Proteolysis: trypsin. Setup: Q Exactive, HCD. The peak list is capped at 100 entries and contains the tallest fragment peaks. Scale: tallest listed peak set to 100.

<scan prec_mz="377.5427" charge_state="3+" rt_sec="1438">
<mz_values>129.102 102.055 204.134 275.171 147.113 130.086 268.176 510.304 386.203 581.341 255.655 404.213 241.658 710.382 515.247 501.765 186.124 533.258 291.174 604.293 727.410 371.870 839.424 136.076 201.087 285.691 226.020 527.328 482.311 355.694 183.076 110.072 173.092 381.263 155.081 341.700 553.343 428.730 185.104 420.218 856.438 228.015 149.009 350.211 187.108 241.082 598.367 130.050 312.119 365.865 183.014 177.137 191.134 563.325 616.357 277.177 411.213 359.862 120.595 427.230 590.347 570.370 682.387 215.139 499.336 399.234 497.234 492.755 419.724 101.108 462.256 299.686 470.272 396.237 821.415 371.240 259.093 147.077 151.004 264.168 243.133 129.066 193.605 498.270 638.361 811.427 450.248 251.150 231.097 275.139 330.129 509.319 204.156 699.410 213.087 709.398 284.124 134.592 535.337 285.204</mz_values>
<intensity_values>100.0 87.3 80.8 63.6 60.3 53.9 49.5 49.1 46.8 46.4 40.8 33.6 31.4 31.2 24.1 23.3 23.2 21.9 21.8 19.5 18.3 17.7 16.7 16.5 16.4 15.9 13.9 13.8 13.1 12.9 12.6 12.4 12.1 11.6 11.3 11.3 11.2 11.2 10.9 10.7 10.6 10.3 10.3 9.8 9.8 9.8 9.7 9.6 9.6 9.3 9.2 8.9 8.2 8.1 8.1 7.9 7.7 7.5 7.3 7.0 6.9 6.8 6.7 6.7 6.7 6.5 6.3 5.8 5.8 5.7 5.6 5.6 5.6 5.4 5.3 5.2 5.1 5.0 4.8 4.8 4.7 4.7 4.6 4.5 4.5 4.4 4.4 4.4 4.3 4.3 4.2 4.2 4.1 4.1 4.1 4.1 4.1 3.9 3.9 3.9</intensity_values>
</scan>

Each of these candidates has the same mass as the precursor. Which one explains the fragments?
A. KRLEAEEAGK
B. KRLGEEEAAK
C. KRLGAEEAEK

Choose A, KRLEAEEAGK. Count of matched b and y ions: 15 for A, 4 for B and 4 for C.

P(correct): 0.99
What each peak is: 101.108 = a1, 102.055 = imm E, 129.066 = int. AG, 129.102 = y1-18, 130.086 = y1-17, 134.592 = b2-17^2, 147.113 = y1, 173.092 = int. EA-28, 183.076 = int. EA-18, 186.124 = y2-18, 187.108 = y2-17, 191.134 = b3-17^2, 193.605 = y4-18^2, 201.087 = int. EA, 204.134 = y2, 215.139 = int. LE-28, 231.097 = int. EE-28, 241.082 = int. EE-18, 243.133 = int. LE, 255.655 = b4-17^2, 259.093 = int. EE, 264.168 = b4^2, 268.176 = b2-17, 275.171 = y3, 285.204 = b2, 291.174 = b5-17^2, 299.686 = b5^2, 312.119 = int. EAE-18, 330.129 = int. EAE, 355.694 = b6-17^2, 371.870 = precursor-17^3, 381.263 = b3-17, 386.203 = y4-18, 399.234 = int. RLE, 404.213 = y4, 419.724 = b7-18^2, 420.218 = b7-17^2, 428.730 = b7^2, 470.272 = int. RLEA, 492.755 = b9^2, 499.336 = a4, 501.765 = y9^2, 509.319 = b4-18, 510.304 = b4-17, 515.247 = y5-18, 527.328 = b4, 533.258 = y5, 570.370 = a5, 581.341 = b5-17, 598.367 = b5, 604.293 = y6, 699.410 = a6, 709.398 = b6-18, 710.382 = b6-17, 727.410 = b6, 839.424 = b7-17